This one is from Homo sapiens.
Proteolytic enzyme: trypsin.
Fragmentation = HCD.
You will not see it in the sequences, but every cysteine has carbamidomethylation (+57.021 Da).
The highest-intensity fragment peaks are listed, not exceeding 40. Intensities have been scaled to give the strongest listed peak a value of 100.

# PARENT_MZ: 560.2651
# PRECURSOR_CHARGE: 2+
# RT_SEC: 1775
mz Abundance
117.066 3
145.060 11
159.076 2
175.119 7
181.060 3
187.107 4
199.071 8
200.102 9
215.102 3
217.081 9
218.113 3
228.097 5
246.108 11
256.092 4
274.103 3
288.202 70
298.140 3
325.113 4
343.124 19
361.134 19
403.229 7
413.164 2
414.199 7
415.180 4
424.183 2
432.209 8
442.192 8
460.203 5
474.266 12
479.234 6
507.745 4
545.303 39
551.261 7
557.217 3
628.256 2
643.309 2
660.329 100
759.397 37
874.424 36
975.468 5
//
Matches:
1) SGTDVDAAN(+0.98)LR - 0.99
Modified residues: deamidation on N9; Formula: C44H74N14O20; Theoretical neutral mass: 1118.5204 Da; Intensity explained: 93%; Bond coverage: 9 of 10; Species: Homo sapiens; Observed mass: 1118.516 Da
Fragment assignments: [(660.329, "y6"), (288.202, "y2"), (545.303, "y5"), (759.397, "y7"), (874.424, "y8"), (361.134, "b4"), (343.124, "b4-H2O"), (474.266, "y4"), (246.108, "b3"), (145.060, "b2"), (217.081, "int(TD)"), (442.192, "b5-H2O"), (432.209, "a5"), (199.071, "int(TD-H2O)"), (403.229, "y3"), (551.261, "p-H2O²⁺"), (175.119, "y1"), (479.234, "y9-H2O²⁺"), (228.097, "b3-H2O"), (460.203, "b5"), (975.468, "y9"), (507.745, "y10-H2O²⁺"), (187.107, "int(DV-CO)"), (256.092, "int(GTD-H2O)"), (117.066, "a2"), (557.217, "b6-H2O"), (215.102, "int(DV)"), (274.103, "int(GTD)"), (218.113, "a3"), (643.309, "y6-NH3"), (159.076, "int(GT)"), (628.256, "b7-H2O")]